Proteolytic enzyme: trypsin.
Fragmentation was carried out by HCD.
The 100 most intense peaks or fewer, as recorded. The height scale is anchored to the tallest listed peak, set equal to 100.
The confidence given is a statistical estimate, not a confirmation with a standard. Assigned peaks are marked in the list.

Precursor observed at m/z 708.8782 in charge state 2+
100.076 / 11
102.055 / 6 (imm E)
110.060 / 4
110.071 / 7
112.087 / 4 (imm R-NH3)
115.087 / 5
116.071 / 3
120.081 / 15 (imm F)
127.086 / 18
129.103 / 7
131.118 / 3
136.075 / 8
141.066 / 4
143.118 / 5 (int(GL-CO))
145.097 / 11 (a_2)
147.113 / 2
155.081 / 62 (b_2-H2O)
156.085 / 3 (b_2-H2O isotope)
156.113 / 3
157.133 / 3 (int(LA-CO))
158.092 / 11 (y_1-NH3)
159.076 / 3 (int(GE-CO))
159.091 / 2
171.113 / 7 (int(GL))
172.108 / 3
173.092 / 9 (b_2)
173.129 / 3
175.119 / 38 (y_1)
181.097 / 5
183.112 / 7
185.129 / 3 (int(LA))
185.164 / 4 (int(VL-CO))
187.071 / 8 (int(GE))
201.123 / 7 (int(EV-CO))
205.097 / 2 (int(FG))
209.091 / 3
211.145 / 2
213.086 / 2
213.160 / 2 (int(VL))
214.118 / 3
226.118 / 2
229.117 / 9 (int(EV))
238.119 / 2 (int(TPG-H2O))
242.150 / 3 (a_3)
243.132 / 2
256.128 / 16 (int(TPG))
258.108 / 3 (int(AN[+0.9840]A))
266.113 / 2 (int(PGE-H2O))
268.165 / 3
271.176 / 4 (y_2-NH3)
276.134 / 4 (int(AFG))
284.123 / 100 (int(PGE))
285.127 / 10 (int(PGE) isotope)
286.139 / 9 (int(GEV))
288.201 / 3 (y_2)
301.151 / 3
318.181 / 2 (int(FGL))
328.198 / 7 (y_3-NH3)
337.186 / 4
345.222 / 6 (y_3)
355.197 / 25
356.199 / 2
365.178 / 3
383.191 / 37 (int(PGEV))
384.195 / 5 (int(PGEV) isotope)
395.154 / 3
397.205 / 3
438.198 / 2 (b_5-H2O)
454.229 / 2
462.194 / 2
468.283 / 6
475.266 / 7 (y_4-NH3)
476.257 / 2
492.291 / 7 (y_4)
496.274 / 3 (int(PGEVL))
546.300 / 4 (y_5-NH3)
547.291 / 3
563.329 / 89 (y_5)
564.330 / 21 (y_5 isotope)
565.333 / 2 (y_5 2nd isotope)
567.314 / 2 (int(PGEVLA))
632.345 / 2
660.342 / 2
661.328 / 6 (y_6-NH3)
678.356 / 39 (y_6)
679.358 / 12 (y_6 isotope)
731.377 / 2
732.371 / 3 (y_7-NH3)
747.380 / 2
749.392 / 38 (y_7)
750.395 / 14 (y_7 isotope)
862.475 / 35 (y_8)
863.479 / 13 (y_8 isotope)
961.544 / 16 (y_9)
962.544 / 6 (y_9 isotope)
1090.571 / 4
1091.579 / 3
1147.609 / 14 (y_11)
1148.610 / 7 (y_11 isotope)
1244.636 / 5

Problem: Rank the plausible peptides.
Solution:
1. ATPGEVLAN[+0.9840]AFGLR (confidence 99%)

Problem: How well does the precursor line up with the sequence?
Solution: The deviation from the calculated m/z of 708.8777 is +0.7 ppm.

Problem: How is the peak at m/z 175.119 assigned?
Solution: Ion: y_1. m/z: 175.119. Corresponds to the last residue (R), charge 1+.

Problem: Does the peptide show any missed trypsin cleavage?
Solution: None present.

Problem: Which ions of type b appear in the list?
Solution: b2.